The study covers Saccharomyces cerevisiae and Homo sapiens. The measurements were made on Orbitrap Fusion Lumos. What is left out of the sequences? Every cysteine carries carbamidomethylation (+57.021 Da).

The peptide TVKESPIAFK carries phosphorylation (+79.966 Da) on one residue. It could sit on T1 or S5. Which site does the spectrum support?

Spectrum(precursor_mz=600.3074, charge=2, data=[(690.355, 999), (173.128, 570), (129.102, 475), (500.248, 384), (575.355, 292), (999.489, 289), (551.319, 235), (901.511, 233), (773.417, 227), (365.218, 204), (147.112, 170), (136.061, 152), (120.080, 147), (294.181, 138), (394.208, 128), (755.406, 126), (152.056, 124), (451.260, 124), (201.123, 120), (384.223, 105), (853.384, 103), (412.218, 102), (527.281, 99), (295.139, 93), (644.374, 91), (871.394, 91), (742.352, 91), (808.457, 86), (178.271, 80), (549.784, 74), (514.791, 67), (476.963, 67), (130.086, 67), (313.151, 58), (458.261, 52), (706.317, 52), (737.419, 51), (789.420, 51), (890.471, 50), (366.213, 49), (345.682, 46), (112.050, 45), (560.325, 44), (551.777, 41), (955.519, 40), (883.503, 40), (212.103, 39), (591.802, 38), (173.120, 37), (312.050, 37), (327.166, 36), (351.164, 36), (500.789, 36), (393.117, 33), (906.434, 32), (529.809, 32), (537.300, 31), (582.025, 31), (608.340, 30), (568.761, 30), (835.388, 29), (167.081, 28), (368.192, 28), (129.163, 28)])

The peptide is TVKES(+79.97)PIAFK, with the modification on S5. b2+ at 201.123, y8++ at 500.248 and y8+ at 999.489 can be explained by S5 but not by T1.

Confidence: 99%
What each peak is: 173.128 a2+, 129.102 y1-H2O+, 500.248 y8++, 575.355 y5+, 999.489 y8+, 551.319 p-H3PO4++, 901.511 y8-H3PO4+, 773.417 y7-H3PO4+, 365.218 y3+, 147.112 y1+, 120.080 F immonium, 294.181 y2+, 451.260 y8-H3PO4++, 201.123 b2+, 853.384 y7-H2O+, 527.281 b5-H3PO4+, 644.374 y6-H3PO4+, 871.394 y7+, 742.352 y6+, 808.457 b8-H3PO4+, 549.784 y9++, 130.086 y1-NH3+, 458.261 b4+, 737.419 b7-H3PO4+, 955.519 b9-H3PO4+, 500.789 y9-H3PO4++, 906.434 b8+, 835.388 b7+